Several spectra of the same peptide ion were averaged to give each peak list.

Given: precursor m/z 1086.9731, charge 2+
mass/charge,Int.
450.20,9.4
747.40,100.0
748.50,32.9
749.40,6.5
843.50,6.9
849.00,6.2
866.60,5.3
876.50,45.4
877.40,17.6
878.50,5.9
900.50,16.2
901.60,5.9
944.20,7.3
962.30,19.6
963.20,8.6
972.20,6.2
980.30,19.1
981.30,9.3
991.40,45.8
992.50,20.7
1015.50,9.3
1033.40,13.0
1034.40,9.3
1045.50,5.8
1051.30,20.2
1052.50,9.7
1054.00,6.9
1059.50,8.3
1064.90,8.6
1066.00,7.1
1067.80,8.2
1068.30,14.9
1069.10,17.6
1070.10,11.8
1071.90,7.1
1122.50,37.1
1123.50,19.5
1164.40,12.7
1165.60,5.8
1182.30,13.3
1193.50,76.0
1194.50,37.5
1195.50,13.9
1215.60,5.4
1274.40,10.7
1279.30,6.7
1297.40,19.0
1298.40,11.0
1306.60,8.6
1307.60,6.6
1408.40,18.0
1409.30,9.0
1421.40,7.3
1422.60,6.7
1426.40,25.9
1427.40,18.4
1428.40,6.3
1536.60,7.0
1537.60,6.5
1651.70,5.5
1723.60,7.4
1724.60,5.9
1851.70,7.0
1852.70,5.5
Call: FTDASDDDIAMDEPSLQFR
Confidence in the match: 99%
Lower-ranked matches: none close
Molecular formula: C92H137N23O36S | Calculated mass: 2171.9317 Da | Intensity explained: 77% | Protein match: FERM domain-containing protein 8 (Frmd8, Q5U2R3) | Organism: Rattus norvegicus | Residues the ladder does not order: F1-S5, P14-L16, F18-R19
Fragment ions: 450.20 [y3+] | 747.40 [y6+] | 748.50 [y6+ M+1] | 876.50 [y7+] | 877.40 [y7+ M+1] | 962.30 [b9-H2O+] | 963.20 [b9-H2O+ M+1] | 980.30 [b9+] | 981.30 [b9+ M+1] | 991.40 [y8+] | 992.50 [y8+ M+1] | 1033.40 [b10-H2O+] | 1034.40 [b10-H2O+ M+1] | 1051.30 [b10+] | 1052.50 [b10+ M+1] | 1122.50 [y9+] | 1123.50 [y9+ M+1] | 1164.40 [b11-H2O+] | 1165.60 [b11-H2O+ M+1] | 1182.30 [b11+] | 1193.50 [y10+] | 1194.50 [y10+ M+1] | 1279.30 [b12-H2O+] | 1297.40 [b12+] | 1298.40 [b12+ M+1] | 1306.60 [y11+] | 1307.60 [y11+ M+1] | 1408.40 [b13-H2O+] | 1409.30 [b13-H2O+ M+1] | 1426.40 [b13+] | 1427.40 [b13+ M+1] | 1536.60 [y13+] | 1537.60 [y13+ M+1] | 1651.70 [y14+] | 1723.60 [b16+] | 1724.60 [b16+ M+1] | 1851.70 [b17+] | 1852.70 [b17+ M+1]

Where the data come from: In terms of species, the sample is from Rattus norvegicus. Fragmentation technique: CID. MS2 resolution: low (0.5 m/z tolerance).